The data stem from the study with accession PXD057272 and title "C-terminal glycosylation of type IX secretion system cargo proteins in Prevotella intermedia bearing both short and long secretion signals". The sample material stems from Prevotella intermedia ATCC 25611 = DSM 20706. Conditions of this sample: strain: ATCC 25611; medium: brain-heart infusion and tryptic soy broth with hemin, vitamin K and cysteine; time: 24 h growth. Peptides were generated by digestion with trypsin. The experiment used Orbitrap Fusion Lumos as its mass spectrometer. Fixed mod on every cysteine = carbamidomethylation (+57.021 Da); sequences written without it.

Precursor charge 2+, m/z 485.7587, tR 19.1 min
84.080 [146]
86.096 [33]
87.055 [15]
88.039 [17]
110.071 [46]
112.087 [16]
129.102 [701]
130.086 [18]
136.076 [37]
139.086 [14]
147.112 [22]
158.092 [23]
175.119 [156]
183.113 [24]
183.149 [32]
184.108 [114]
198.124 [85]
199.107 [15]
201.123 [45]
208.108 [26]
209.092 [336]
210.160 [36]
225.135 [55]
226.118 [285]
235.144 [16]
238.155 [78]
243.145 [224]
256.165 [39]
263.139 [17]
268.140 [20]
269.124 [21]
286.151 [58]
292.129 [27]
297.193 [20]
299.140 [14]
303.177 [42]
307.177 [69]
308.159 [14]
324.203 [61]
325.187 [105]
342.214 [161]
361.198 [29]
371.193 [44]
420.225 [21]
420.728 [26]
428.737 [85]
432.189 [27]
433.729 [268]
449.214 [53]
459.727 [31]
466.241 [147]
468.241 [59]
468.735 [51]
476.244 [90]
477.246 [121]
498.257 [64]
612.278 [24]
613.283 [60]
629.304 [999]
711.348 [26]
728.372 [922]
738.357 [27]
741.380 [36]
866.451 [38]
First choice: NKVYYQR (confident)
Modified residues: none; Precursor error: -0.4 ppm; Explained intensity: 59%; Cleavages seen: 6 of 6; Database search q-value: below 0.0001; Precursor neutral mass: 969.503 Da
Labelled peaks: 84.080 = Imm-K-NH3; 87.055 = a1; 112.087 = Imm-R-NH3; 136.076 = Imm-Y; 158.092 = y1-NH3; 175.119 = y1; 225.135 = b2-H2O; 226.118 = b2-NH3; 235.144 = int VY-CO; 243.145 = b2; 263.139 = int VY; 286.151 = y2-NH3; 292.129 = int YQ; 303.177 = y2; 324.203 = b3-H2O; 325.187 = b3-NH3; 342.214 = b3; 420.225 = y6-NH3²⁺; 428.737 = y6²⁺; 449.214 = y3-NH3; 466.241 = y3; 477.246 = precursor-NH3²⁺; 612.278 = y4-NH3; 629.304 = y4; 711.348 = y5-NH3; 728.372 = y5